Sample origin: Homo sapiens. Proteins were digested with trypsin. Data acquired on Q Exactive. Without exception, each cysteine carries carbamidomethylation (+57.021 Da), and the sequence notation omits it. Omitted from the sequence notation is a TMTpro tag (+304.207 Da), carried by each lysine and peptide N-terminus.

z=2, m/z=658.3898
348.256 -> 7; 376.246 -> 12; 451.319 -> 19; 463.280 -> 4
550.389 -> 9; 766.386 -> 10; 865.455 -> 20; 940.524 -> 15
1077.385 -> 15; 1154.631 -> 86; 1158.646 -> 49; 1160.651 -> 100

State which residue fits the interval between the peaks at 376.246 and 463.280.
Observed difference: 87.034. Matching residue: serine (S). Residue mass: 87.032.

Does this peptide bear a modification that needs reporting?
Modifications to report: none.

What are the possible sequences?
1. ASSSEVK [confident]

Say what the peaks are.
mz,ion
451.319,y1
550.389,y2
940.524,y6
376.246,b1
463.280,b2
766.386,b5
865.455,b6
348.256,a1

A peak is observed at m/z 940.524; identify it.
m/z 940.524: y6, the last 6 residues (SSSEVK), charge 1+.

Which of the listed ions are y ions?
y1, y2 and y6.

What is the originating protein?
Protein mono-ADP-ribosyltransferase PARP4 (PARP4, Q9UKK3), residues 108 to 114.

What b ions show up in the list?
b1, b2, b5 and b6.